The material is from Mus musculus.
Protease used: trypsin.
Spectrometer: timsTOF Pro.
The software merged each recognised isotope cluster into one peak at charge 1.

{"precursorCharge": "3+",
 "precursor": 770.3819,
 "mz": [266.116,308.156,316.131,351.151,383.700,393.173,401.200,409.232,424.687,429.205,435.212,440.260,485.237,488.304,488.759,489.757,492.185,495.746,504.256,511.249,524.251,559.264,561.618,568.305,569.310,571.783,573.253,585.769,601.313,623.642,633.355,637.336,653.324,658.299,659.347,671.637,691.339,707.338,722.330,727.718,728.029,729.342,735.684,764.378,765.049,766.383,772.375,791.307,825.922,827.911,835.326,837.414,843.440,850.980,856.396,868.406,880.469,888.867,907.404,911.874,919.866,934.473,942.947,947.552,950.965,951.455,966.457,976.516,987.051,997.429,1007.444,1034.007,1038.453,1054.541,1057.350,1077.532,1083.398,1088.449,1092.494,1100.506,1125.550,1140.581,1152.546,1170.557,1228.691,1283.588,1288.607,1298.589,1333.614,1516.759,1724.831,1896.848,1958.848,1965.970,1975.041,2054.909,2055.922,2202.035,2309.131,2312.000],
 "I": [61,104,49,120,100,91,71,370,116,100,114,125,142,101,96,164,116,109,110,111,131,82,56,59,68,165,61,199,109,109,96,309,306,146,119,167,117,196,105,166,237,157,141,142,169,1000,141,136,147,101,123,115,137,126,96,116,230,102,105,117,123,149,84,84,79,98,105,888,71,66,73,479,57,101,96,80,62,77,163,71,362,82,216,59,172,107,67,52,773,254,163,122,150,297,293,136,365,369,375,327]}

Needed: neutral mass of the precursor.
Applying (m/z − 1.00728) × 3 yields 2308.124 Da.

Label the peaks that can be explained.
{"y3 +PHR": 409.23, "y4 +D": 524.25, "y5 +I": 637.34, "y6 +E": 766.38, "y6^2": 383.70, "y8 +PI": 976.52, "y8^2": 488.76, "y15": 1965.97, "y16^2 +T": 1034.01, "b8^2": 504.26, "b9 +Y": 1170.56, "b10 +Y": 1333.61, "b12^2 +PI": 772.38, "b15^2 +EID": 950.97, "b5-H2O": 568.31, "b9-H2O": 1152.55, "b10-H2O^2": 658.30, "b13-H2O^2": 827.91, "precursor-H2O^3": 764.38, "precursor": 2309.13}

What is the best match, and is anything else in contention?
ELTELFHHYYPIEIDPHR
How sure: 99%